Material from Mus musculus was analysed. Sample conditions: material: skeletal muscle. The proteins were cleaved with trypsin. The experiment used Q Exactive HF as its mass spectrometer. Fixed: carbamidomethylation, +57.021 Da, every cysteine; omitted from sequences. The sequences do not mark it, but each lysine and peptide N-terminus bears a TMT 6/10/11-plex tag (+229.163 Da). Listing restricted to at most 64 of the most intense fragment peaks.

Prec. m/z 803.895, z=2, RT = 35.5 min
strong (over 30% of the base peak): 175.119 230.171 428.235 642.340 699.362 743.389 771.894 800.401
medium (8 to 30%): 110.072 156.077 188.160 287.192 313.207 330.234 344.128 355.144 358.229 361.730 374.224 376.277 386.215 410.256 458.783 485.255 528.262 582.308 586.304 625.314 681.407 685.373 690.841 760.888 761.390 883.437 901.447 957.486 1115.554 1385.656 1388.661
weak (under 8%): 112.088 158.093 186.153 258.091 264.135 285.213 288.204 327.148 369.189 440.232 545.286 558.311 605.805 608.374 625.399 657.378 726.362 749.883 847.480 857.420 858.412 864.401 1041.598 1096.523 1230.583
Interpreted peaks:
| m/z | ion |
|---|---|
| 743.39 | y6 |
| 230.17 | cleaved tag |
| 800.40 | b6-CH4SO |
| 642.34 | y5 |
| 771.89 | precursor-CH4SO++ |
| 175.12 | y1 |
| 428.24 | b2-CH4SO |
| 625.31 | y5-NH3 |
| 1115.55 | y10 |
| 586.30 | b4-CH4SO |
| 901.45 | b7-CH4SO |
| 485.26 | b3-CH4SO |
| 957.49 | y8 |
| 685.37 | b5-CH4SO |
| 528.26 | y4-NH3 |
| 355.14 | int(PPC) |
| 288.20 | y2 |
| 1230.58 | y11 |
| 726.36 | y6-NH3 |
| 158.09 | y1-NH3 |
| 864.40 | b6 |
| 858.41 | y7 |
| 112.09 | imm R-NH3 |
| 545.29 | y4 |
Match: M[+15.9949]DGTVDTPPCLR
How sure: 99%
Mods: oxidation on M1
Calculated mass: 1605.7694 Da
Share of listed intensity explained: 60%
Protein match: Ryanodine receptor 1 (Ryr1, E9PZQ0)
Measured neutral mass: 1605.775 Da
Order not fixed by the main ion series: G3-T4, P9-C10